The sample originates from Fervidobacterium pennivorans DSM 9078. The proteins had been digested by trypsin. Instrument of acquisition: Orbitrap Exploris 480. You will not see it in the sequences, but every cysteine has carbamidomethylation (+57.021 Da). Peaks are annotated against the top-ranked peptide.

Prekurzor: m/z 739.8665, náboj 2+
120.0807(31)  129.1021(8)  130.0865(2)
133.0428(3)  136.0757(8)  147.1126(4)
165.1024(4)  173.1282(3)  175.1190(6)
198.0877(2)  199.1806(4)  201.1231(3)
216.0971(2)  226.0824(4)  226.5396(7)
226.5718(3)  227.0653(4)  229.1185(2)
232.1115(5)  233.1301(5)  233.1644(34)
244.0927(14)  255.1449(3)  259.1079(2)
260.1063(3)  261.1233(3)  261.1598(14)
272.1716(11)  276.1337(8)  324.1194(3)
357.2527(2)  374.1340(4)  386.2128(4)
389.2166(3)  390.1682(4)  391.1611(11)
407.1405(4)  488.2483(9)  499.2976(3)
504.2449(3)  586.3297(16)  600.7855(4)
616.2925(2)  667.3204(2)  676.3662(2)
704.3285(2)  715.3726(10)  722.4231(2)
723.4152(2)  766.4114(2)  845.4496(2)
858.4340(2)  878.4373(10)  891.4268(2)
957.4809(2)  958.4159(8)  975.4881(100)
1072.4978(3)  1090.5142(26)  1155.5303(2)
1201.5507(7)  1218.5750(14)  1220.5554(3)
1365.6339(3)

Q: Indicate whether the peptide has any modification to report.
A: Nope.

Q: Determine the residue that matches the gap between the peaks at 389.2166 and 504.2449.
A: The residue mass of aspartate (D) is 115.0269, which matches the gap of 115.0283.

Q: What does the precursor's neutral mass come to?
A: M = (m/z − 1.00728) × 2 = 1477.718 Da.

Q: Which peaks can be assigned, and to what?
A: y(1) at 175.1190, y(2) at 272.1716, y(3) at 386.2128, y(4) at 499.2976, y(5) at 586.3297, y(6) at 715.3726, y(7) at 878.4373, y(8) at 975.4881, y(8)^2 at 488.2483, y(9) at 1090.5142, y(10) at 1218.5750, y(11) at 1365.6339, b(2) at 261.1598, b(3) at 389.2166, b(4) at 504.2449, y(2)-NH3 at 255.1449, y(8)-H2O at 957.4809, y(9)-H2O at 1072.4978, y(10)-NH3 at 1201.5507, y(10)-H2O^2 at 600.7855, a(2) at 233.1644, internal SL-CO at 173.1282, internal SL at 201.1231, internal QD-CO at 216.0971, internal PY-CO at 233.1301, internal QD at 244.0927, internal PY at 261.1233, internal FQ at 276.1337, internal PYE at 390.1682, internal FQD at 391.1611, internal PYESLN at 704.3285, imm(F) at 120.0807, imm(Y) at 136.0757

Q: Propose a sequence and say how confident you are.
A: IFQDPYESLNPR, probability 0.99